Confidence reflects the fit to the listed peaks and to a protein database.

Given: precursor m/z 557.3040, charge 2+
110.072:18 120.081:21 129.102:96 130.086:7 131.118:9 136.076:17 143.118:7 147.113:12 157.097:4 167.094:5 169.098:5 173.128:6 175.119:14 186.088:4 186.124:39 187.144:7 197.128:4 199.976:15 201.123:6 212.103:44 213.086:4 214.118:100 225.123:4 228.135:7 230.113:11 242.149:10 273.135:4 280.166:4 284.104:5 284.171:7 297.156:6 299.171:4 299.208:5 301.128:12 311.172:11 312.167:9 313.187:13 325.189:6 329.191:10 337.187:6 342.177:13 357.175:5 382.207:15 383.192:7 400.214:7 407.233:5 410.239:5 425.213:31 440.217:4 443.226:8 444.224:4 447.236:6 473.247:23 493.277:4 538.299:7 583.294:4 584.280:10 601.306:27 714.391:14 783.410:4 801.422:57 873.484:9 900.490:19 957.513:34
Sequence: [+57.0215]-VGVSIQGSPGR
Probability: 90%
Modified residues: carbamidomethylation on the N-terminus
Monoisotopic mass: 1112.5938 Da
Error: -0.3 ppm
Share of listed intensity explained: 58%
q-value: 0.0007
Protein's organism: Tenebrio molitor
Matched peaks: y1 = 175.119; y3 = 329.191; y5 = 473.247; y6 = 601.306; y7 = 714.391; y8 = 801.422; y9 = 900.490; y10 = 957.513; b1 = 157.097; b2 = 214.118; b3 = 313.187; y3-NH3 = 312.167; y6-H2O = 583.294; y6-NH3 = 584.280; y8-H2O = 783.410; b4-H2O = 382.207; a1 = 129.102; a2 = 186.124; internal SI-CO = 173.128; internal QG = 186.088; internal SI = 201.123; internal IQ = 242.149; internal IQG = 299.171

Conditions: Species sampled: Tenebrio molitor. Recorded for this sample: material: ovary; time: 1 days post-eclosion. Proteins were digested with trypsin. MS/MS on Q Exactive HF, fragmentation by HCD.